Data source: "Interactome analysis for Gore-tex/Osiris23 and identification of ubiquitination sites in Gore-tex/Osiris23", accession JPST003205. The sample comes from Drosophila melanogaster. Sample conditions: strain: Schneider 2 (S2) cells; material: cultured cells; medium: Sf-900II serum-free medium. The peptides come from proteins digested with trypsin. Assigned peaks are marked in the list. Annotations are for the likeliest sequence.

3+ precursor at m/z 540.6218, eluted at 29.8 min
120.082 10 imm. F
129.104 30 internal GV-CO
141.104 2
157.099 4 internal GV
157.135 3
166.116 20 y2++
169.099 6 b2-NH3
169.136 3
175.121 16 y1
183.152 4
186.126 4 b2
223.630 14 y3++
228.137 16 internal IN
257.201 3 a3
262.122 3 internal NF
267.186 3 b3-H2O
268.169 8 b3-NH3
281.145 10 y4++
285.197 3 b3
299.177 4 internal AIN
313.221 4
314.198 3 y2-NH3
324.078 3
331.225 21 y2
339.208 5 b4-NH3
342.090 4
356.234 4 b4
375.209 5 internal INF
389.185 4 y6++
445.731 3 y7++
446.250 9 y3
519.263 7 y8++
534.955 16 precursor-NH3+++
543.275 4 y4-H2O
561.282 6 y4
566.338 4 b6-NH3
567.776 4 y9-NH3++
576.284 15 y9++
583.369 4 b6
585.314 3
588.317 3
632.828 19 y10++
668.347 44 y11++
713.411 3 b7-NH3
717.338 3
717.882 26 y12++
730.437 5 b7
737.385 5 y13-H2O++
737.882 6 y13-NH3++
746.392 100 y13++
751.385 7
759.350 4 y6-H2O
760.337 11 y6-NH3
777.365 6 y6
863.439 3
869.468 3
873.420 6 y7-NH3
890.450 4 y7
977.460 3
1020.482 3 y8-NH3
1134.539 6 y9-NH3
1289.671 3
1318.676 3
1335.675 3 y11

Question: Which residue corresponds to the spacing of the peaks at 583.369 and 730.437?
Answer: They sit 147.068 apart, and that matches phenylalanine (F) (residue mass 147.068).

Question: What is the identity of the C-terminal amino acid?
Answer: Arginine, symbol R.

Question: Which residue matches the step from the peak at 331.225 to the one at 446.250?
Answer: The observed gap, 115.025, agrees with the residue mass of aspartate (D), 115.027.

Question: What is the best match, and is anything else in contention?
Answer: KGVAINFITDDDRR - very strong

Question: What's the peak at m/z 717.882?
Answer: Peak m/z 717.882 -> y12++: the last 12 residues (VAINFITDDDRR), charge 2+.

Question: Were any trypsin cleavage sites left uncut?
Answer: 2, namely after K1 and R13.